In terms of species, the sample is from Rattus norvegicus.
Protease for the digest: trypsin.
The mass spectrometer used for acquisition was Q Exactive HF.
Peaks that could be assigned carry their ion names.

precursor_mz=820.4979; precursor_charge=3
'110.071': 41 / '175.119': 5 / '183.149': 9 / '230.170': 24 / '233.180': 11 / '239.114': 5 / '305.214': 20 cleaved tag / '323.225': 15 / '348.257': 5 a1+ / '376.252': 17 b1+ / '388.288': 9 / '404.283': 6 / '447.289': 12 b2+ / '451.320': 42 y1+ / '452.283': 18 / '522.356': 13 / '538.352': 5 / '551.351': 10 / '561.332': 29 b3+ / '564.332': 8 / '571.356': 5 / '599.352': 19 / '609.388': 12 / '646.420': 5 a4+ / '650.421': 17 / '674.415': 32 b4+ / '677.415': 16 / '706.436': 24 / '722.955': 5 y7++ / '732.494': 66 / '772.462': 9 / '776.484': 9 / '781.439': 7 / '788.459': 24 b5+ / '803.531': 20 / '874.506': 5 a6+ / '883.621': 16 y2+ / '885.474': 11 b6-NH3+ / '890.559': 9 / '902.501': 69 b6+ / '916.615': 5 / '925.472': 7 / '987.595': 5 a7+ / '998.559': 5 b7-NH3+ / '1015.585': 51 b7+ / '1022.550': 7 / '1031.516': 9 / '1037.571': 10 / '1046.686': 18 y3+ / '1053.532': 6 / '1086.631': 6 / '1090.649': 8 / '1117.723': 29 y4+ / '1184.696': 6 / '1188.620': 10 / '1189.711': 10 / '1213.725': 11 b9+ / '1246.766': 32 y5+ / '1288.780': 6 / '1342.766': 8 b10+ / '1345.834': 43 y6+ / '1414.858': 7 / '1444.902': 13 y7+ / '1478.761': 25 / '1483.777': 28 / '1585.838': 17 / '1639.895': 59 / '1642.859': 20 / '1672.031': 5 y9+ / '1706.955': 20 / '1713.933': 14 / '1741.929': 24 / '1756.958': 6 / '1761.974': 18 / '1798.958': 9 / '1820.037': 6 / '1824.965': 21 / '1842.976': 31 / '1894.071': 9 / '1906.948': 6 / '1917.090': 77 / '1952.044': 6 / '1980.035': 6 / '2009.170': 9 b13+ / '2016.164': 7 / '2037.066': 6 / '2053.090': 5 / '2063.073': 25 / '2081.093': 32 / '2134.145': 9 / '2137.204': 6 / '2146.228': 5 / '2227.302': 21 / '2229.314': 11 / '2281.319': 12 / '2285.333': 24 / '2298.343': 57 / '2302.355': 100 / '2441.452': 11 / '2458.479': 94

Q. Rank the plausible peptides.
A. [TMTpro]-AANLNNLVVEAYK[TMTpro]K[TMTpro] 0.99

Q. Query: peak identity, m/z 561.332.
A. m/z 561.332 is b3+: the first 3 residues (AAN), charge 1+.

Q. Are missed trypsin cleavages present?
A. 1, on the C-terminal side of K13.